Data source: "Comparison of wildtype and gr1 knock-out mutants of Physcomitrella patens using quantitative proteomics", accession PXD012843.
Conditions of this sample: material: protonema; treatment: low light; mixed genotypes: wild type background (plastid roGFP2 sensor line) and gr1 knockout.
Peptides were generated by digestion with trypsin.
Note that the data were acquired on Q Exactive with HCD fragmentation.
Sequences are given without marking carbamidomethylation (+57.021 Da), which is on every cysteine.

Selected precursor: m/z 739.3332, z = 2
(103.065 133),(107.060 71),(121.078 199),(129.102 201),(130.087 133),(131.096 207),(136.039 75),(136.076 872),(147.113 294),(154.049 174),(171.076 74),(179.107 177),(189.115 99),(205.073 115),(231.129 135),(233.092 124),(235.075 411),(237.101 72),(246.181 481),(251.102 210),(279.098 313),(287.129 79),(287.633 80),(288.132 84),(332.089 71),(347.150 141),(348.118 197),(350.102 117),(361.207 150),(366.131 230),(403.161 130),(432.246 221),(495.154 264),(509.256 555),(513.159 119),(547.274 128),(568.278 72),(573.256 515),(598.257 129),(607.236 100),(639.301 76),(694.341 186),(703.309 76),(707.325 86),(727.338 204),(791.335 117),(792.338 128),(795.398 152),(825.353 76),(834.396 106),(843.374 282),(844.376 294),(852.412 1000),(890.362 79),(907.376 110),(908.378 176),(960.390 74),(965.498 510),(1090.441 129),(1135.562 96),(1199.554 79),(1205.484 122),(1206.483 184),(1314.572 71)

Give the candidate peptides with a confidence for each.
YDSM[+15.9949]LGTFDADVK (prob. 99%)

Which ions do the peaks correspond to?
852.412 y8 | 136.076 imm Y | 965.498 y9 | 246.181 y2 | 235.075 SM[+15.9949] internal | 279.098 b2 | 147.113 y1 | 495.154 b4-H2O | 366.131 b3 | 432.246 y4 | 251.102 a2 | 129.102 y1-H2O | 348.118 b3-H2O | 694.341 y6 | 795.398 y7 | 361.207 y3 | 130.087 y1-NH3 | 547.274 y5 | 513.159 b4 | 350.102 DSM[+15.9949] internal | 834.396 y8-H2O | 1135.562 y11-CH4SO | 1199.554 y11 | 332.089 DSM[+15.9949]-H2O internal | 1314.572 y12